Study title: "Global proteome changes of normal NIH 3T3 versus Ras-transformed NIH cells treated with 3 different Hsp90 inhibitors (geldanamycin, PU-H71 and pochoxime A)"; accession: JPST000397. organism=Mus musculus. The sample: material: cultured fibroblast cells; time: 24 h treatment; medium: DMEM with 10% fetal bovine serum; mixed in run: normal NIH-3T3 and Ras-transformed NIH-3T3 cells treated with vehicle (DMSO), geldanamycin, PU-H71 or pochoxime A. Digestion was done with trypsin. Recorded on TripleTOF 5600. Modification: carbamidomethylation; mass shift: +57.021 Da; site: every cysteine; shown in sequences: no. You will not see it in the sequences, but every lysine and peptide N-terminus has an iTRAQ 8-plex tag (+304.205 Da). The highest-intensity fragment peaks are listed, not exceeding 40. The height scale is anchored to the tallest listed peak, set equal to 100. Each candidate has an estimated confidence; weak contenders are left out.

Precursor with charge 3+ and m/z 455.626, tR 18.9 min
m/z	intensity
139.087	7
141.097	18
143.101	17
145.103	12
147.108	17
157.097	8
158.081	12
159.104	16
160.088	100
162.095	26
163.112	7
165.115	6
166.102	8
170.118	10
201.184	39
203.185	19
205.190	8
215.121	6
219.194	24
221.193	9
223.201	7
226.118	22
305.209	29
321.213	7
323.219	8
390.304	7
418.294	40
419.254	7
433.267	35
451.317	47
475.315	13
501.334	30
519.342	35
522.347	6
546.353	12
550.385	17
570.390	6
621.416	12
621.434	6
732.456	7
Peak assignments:
451.317: y1+
550.385: y2+
621.416: y3+
418.294: b1+
519.342: b2+
732.456: y4-NH3+
501.334: b2-H2O+
390.304: a1+
305.209: intact tag
Best match: LTPQAVK
ID confidence: secure
Molecular formula: C48[13C]14H109N15[15N]2O16 | Bond coverage: 5 of 6 | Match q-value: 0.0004 | Measured neutral mass: 1363.856 Da | Order not fixed by the main ion series: P3-Q4